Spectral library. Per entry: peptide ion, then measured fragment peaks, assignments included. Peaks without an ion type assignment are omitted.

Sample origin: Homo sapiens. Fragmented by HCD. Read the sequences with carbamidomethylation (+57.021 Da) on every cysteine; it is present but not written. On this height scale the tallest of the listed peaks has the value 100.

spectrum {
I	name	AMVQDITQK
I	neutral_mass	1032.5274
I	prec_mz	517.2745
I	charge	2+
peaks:
129.103 : 23 = y1-18
130.087 : 9 = y1-17
147.114 : 15 = y1
175.091 : 100 = a2
187.145 : 32 = internal IT-28
201.124 : 8 = internal DI-28
203.086 : 85 = b2
215.140 : 21 = internal IT
228.135 : 20 = internal VQ
229.119 : 8 = internal DI
230.115 : 16 = internal TQ
244.095 : 12 = internal QD
257.162 : 14 = y2-18
258.146 : 18 = y2-17
275.172 : 10 = y2
343.163 : 20 = internal VQD
376.221 : 49 = y3
489.310 : 27 = y4
604.332 : 67 = y5
714.380 : 16 = y6-18
715.367 : 58 = y6-17
732.391 : 54 = y6
831.460 : 73 = y7
}
Conf.: 99%

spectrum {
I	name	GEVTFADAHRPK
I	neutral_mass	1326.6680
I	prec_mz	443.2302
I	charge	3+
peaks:
102.055 : 21 = immonium E
120.081 : 40 = immonium F
129.102 : 9 = y1-18
159.076 : 100 = a2
173.129 : 19 = internal VT-28
183.113 : 12 = internal VT-18
187.071 : 98 = b2
191.117 : 8 = internal FA-28
201.123 : 19 = internal VT
219.113 : 6 = internal FA
221.128 : 56 = internal TF-28
244.165 : 19 = y2
249.123 : 25 = internal TF
286.140 : 7 = b3
304.685 : 17 = y5(2+)
320.160 : 6 = internal TFA
334.138 : 8 = internal FAD
362.198 : 13 = y6(2+)
397.717 : 39 = y7(2+)
400.267 : 15 = y3
471.251 : 66 = y8(2+)
512.769 : 10 = y9-18(2+)
521.775 : 92 = y9(2+)
537.326 : 25 = y4
562.303 : 9 = y10-18(2+)
571.309 : 43 = y10(2+)
608.363 : 31 = y5
723.388 : 38 = y6
794.426 : 49 = y7
941.494 : 20 = y8
}
Conf.: 99%

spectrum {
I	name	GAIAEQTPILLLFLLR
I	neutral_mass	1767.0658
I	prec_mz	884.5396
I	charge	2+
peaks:
175.119 : 5 = y1
185.128 : 2 = internal AI
201.087 : 5 = internal AE
230.114 : 2 = internal QT
240.097 : 2 = internal EQ-18
242.150 : 22 = b3
258.108 : 6 = internal EQ
285.193 : 2 = a4
288.202 : 2 = y2
313.186 : 11 = b4
329.146 : 11 = internal AEQ
401.287 : 6 = y3
414.236 : 4 = a5
424.218 : 2 = b5-18
430.194 : 2 = internal AEQT
442.230 : 6 = b5
548.351 : 9 = y4
549.372 : 3 = y9(2+)
590.894 : 2 = y10-18(2+)
653.328 : 3 = b7-18
661.442 : 9 = y5
671.329 : 3 = b7
774.526 : 8 = y6
887.608 : 9 = y7
1097.745 : 100 = y9
1198.792 : 33 = y10
1308.841 : 4 = y11-18
1309.838 : 7 = y11-17
1326.847 : 24 = y11
1438.855 : 2 = y12-17
1455.892 : 16 = y12
1526.930 : 11 = y13
}
Conf.: 99%